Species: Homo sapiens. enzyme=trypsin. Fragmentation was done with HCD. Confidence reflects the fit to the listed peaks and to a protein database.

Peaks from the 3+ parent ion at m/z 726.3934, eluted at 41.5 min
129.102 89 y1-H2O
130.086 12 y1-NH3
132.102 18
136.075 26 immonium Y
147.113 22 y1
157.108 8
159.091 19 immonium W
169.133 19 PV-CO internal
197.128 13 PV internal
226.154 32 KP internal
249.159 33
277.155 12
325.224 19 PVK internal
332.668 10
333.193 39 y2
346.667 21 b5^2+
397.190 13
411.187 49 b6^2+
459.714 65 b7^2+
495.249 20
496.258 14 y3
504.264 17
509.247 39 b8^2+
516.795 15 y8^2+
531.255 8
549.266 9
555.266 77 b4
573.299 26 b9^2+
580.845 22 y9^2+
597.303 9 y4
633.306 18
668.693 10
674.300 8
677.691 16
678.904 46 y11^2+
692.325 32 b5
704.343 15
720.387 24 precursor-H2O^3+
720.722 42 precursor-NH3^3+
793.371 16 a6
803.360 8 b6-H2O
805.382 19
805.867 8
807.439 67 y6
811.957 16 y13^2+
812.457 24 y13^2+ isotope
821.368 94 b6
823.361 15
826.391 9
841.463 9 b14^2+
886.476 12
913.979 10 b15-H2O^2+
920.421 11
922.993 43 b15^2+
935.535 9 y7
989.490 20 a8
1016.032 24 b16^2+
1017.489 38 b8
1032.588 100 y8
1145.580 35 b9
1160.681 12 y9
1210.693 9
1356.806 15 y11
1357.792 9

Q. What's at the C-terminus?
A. Lysine, K.

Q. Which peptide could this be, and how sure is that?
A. RPWDHEPVKPKPLTYWK
Confidence: confident, 99%